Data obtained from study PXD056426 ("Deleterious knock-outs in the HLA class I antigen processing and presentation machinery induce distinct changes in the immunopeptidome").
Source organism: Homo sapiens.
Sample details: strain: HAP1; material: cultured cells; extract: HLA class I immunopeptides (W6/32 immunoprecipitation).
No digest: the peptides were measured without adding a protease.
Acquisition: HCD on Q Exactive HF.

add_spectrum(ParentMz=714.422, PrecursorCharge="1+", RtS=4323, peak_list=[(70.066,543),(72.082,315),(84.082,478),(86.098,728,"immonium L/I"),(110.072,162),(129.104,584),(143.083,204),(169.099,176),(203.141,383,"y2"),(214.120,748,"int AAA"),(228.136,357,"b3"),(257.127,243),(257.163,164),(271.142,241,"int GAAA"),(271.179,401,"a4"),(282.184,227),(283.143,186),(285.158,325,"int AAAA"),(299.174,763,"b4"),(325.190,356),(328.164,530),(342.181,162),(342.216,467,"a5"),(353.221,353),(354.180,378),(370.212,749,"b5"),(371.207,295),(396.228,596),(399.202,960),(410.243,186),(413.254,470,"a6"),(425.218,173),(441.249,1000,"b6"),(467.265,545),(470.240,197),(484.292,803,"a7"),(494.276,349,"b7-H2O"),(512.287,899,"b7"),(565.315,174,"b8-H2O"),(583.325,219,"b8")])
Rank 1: GLGAAAAAL, low; else AAAAGGLAL, low
Precursor neutral mass: 713.415 Da